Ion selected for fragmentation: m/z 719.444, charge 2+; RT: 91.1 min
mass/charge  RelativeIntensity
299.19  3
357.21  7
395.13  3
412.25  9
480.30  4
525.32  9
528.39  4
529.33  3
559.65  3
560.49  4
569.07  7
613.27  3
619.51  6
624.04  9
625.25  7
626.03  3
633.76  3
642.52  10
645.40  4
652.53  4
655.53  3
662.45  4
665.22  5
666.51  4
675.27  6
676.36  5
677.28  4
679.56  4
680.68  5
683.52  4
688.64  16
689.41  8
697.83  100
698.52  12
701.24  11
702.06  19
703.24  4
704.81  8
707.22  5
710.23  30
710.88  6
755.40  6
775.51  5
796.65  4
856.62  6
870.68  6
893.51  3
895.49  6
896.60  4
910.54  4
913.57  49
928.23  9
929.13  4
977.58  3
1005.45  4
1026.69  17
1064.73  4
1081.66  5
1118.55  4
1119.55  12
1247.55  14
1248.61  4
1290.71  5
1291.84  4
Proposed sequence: IGLQIGTLNK[Carbamyl]PIK, highly likely, 90%
Calculated monoisotopic mass: 1436.8715 Da | Bond coverage: 8 of 12 | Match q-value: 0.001 | Species: Bacillus subtilis | Precursor neutral mass: 1436.873 Da | Residues whose order the peaks leave open: I1-Q4, P11-I12
Fragment assignments: y3 = 357.21; y4 = 528.39; y5 = 642.52; y6 = 755.40; y7 = 856.62; y8 = 913.57; y9 = 1026.69; b4 = 412.25; b5 = 525.32; b7 = 683.52; b8 = 796.65; b9 = 910.54; b10 = 1081.66; b12 = 1291.84; y8-H2O = 895.49; b9-NH3 = 893.51; parent-H2O^2+ = 710.23

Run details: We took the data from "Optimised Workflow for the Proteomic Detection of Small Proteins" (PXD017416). The biological material was derived from Bacillus subtilis subsp. subtilis str. 168. Sample conditions: strain: 168 trp+; material: cells; extract: Lys-C digest; method: LTQ Orbitrap Elite, CID. Fragmentation method: CID. Fragment masses are of low resolution, good to about 0.5 m/z.